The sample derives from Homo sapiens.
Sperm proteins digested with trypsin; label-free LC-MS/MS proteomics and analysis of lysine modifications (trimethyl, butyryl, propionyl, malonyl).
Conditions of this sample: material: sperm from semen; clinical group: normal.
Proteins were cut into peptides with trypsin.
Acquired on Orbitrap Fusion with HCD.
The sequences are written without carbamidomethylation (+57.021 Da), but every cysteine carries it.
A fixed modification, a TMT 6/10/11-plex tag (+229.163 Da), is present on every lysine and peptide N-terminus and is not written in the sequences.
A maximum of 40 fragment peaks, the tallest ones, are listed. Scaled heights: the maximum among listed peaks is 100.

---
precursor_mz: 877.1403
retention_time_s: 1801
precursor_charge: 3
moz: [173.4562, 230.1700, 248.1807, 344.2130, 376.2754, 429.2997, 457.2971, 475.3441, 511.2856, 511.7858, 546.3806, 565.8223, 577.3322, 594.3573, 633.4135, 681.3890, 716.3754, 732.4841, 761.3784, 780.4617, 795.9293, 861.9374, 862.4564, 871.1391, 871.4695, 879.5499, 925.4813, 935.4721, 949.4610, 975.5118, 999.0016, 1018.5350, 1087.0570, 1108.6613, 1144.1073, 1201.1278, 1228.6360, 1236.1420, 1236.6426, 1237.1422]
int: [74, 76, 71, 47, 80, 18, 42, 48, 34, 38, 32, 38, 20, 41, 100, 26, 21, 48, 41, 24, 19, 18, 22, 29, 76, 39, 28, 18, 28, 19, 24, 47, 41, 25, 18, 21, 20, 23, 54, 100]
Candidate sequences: {"NLHSVTGTLMTDTQFVSAVK with a sodium ion in place of a proton (+21.982 Da) (unlocalised)": "fairly high"}
Organism: Homo sapiens
Ions assigned: 230.17 -> tag ion, 344.21 -> b_1, 376.28 -> y_1, 429.30 -> a_2, 457.30 -> b_2, 475.34 -> y_2, 511.29 -> b_8-H2O++, 511.79 -> b_8-H2O++ 13C, 546.38 -> y_3, 577.33 -> b_3-NH3, 594.36 -> b_3, 633.41 -> y_4, 681.39 -> b_4, 732.48 -> y_5, 761.38 -> b_12++, 780.46 -> b_5, 795.93 -> y_12++, 871.14 -> precursor-H2O+++, 871.47 -> precursor-NH3+++, 879.55 -> y_6, 925.48 -> y_15++, 949.46 -> b_15++, 999.00 -> b_16++, 1018.54 -> y_17++, 1087.06 -> y_18++, 1108.66 -> y_8, 1228.64 -> y_9-NH3